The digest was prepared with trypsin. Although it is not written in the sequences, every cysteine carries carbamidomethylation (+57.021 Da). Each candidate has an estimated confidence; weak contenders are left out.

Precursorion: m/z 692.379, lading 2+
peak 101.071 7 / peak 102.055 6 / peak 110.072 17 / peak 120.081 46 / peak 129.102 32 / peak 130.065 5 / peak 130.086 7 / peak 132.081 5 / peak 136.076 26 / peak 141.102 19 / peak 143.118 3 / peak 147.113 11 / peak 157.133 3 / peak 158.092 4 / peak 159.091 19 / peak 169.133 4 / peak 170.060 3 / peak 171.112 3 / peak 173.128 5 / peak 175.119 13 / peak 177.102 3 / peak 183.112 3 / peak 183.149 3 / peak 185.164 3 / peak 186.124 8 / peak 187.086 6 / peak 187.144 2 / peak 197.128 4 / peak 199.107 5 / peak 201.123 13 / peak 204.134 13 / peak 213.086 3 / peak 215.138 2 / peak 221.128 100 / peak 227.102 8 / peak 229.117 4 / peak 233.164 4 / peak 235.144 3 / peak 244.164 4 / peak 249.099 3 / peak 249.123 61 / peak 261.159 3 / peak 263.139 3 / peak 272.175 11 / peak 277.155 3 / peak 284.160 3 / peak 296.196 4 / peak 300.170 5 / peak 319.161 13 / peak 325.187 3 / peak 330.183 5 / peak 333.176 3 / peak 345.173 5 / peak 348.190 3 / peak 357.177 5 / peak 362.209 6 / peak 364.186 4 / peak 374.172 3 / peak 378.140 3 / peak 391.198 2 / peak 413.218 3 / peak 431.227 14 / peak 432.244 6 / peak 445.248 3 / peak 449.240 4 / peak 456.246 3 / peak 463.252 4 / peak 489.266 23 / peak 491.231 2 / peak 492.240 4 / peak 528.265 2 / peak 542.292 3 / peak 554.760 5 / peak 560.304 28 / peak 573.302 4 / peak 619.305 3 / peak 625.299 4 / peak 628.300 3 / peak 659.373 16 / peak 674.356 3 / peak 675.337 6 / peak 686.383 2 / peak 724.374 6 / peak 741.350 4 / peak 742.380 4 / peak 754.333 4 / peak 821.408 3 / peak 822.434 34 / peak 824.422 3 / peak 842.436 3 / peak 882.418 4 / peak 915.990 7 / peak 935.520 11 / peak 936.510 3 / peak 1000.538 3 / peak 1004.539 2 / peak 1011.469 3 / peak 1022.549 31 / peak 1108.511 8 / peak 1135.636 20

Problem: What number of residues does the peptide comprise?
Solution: 13 residues long.

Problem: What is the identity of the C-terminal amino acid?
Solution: K (lysine).

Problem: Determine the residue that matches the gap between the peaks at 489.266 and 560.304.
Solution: A difference of 71.038 is observed; it matches alanine (A), residue mass 71.037.

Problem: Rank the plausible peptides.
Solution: TFLSIYVAGLDGK (99%)

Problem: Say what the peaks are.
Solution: 221.128 = a(2), 249.123 = b(2), 120.081 = F immonium, 822.434 = y(8), 129.102 = y(1)-H2O, 1022.549 = y(10), 560.304 = y(6), 136.076 = Y immonium, 489.266 = y(5), 1135.636 = y(11), 659.373 = y(7), 431.227 = b(4)-H2O, 201.123 = int LS, 204.134 = y(2), 319.161 = y(3), 935.520 = y(9), 147.113 = y(1), 186.124 = y(2)-H2O, 130.086 = y(1)-NH3, 362.209 = b(3), 432.244 = y(4), 173.128 = int LS-CO, 357.177 = int AGLD, 330.183 = int FLS-H2O, 364.186 = int SIY, 449.240 = b(4), 463.252 = int SIYV, 229.117 = int LD, 233.164 = int FL-CO, 235.144 = int YV-CO, 171.112 = int VA, 183.112 = int LS-H2O, 263.139 = int YV, 143.118 = int VA-CO, 261.159 = int FL, 542.292 = y(6)-H2O, 277.155 = int IY, 348.190 = int FLS, 391.198 = int YVAG, 1004.539 = y(10)-H2O
Probably co-isolated: LWEAGKLDLDLPVQHYVPEFPEKEYEGEK (5+), giving 300.170 = b(2), 333.176 = y(3), 882.418 = y(7), 1011.469 = y(8), 1108.511 = y(9)